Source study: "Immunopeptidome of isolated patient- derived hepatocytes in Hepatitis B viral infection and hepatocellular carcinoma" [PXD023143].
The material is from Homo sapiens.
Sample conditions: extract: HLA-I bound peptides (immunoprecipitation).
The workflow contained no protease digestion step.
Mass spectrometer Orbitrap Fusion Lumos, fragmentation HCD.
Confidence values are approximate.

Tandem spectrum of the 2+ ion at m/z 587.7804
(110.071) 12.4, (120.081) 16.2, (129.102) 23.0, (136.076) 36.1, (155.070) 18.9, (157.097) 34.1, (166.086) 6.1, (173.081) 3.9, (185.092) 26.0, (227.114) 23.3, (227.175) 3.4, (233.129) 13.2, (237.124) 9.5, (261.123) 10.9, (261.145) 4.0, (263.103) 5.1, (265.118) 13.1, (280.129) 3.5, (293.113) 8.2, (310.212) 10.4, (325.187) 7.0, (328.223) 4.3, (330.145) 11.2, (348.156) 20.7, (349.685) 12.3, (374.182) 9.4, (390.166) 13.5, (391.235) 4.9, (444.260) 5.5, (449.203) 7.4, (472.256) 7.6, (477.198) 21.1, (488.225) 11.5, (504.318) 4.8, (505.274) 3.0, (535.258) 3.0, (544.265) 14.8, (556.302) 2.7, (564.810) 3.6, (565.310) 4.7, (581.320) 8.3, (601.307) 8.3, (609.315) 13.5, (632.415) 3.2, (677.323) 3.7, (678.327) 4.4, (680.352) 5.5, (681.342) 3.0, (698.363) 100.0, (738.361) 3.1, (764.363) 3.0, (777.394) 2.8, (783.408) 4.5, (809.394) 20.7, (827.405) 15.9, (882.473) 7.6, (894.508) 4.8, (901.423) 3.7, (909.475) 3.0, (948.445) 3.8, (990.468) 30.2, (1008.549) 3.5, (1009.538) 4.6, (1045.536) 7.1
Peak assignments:
ion	m/z
y6	698.363
Y immonium	136.076
a2	157.097
y8	990.468
b2	185.092
y2	227.114
b4	477.198
b3	348.156
y7-H2O	809.394
F immonium	120.081
y7	827.405
y9^2+	544.265
internal PLNFH	609.315
internal PYE	390.166
internal PY-CO	233.129
internal YE-CO	265.118
H immonium	110.071
y6^2+	349.685
y4	488.225
b3-H2O	330.145
internal PY	261.123
y3	374.182
y5	601.307
internal YE	293.113
internal PLNF	472.256
a4	449.203
internal PLN	325.187
b8	948.445
y6-NH3	681.342
y9-H2O^2+	535.258
First choice: SPYEPLNFHA
Confidence in the match: 99%
Other contenders: -
Modifications: none | Explained intensity: 73% | Backbone bonds with an ion: 8 of 9 | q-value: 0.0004 | Species: Homo sapiens | Precursor neutral mass: 1173.546 Da